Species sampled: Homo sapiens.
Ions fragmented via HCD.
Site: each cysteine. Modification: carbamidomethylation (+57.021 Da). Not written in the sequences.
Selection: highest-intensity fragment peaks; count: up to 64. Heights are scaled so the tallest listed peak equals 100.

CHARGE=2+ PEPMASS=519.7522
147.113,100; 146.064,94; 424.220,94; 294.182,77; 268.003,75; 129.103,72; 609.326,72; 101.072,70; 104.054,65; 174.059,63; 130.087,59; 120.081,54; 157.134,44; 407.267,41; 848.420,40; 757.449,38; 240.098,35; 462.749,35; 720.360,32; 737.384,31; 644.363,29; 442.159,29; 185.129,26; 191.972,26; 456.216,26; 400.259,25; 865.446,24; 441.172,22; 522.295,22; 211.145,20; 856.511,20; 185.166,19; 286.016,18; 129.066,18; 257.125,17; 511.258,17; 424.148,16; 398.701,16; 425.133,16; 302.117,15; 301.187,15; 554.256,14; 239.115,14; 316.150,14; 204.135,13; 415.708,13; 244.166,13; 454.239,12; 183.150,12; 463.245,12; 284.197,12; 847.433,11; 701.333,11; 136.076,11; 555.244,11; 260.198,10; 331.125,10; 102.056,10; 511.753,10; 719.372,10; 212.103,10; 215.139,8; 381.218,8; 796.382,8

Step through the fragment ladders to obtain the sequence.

Given a precursor m/z of 519.7522 and a charge of 2+, the neutral mass equals 1037.490 Da.

Starting from water plus a proton (19.018), the y series reads from the C-terminus:
y1 147.113: +128.095 = K
y2 294.182: +147.069 = F
y3 407.267: +113.085 = L/I
y4 522.295: +115.028 = D
y5 609.326: +87.031 = S
y6 737.384: +128.058 = Q
y7 865.446: +128.062 = Q
Step from the final y ion to the whole peptide (MH+): 173.05 = M with the terminal +42.01

b-ion series, N-terminus onward, starting at 1.007 (a proton):
b1 174.059: +173.052 = M with the terminal +42.01
b2 302.117: +128.058 = Q

Sequence matched: [Acetyl]-MQQSDLFK (theoretical mass 1037.485 Da). The mass differences alone cannot distinguish L from I.

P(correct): 0.99
Peak assignments:
101.072,immonium Q
104.054,immonium M
120.081,immonium F
129.103,y1-18
130.087,y1-17
146.064,a1
147.113,y1
174.059,b1
257.125,int. QQ
294.182,y2
302.117,b2
316.150,int. SDL
331.125,int. QSD
407.267,y3
424.220,y7-18^2+
522.295,y4
609.326,y5
719.372,y6-18
720.360,y6-17
737.384,y6
847.433,y7-18
848.420,y7-17
865.446,y7